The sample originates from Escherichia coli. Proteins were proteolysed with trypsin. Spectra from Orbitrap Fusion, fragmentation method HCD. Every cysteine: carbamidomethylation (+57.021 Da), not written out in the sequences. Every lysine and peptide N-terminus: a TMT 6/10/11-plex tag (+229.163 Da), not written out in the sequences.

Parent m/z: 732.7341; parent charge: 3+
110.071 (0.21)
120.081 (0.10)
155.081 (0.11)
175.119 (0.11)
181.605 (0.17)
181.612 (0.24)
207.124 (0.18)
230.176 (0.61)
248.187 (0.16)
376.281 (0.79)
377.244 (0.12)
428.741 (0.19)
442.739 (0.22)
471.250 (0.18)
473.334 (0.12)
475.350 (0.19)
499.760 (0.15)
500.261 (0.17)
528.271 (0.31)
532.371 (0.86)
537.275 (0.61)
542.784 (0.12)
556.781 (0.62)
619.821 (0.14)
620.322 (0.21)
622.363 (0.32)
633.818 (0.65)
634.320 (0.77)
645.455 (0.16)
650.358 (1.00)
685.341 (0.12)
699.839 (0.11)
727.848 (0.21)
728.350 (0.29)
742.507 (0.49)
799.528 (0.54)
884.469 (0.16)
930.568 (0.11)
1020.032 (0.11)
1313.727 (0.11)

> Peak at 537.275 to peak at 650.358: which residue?
The gap comes to 113.083. The residue that fits is leucine or isoleucine (L/I), residue mass 113.084.

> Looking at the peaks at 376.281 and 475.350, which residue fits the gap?
Delta = 99.069; match: valine (V) (residue mass 99.068).

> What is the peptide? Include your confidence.
FCIPHGGGGPGMGPIGVK (prob. 0.99)

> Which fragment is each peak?
110.071 imm. H
120.081 imm. F
155.081 internal GP
376.281 y1+
377.244 b1+
442.739 b5++
471.250 b6++
475.350 y2+
499.760 b7++
500.261 b7++ M+1
528.271 b8++
532.371 y3+
537.275 b2+
556.781 b9++
622.363 a3+
633.818 b11++
634.320 b11++ M+1
645.455 y4+
650.358 b3+
727.848 b13++
728.350 b13++ M+1
742.507 y5+
799.528 y6+
884.469 b5+
930.568 y7+

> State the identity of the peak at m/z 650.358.
The ion at m/z 650.358 is b3+, corresponding to the first 3 residues (FCI), charge 1+.

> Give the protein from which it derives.
Glycine dehydrogenase (decarboxylating) (gcvP, Q8XD33), residues 710 to 727.

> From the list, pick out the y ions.
y1, y2, y3, y4, y5, y6 and y7.

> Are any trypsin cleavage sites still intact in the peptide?
No missed sites.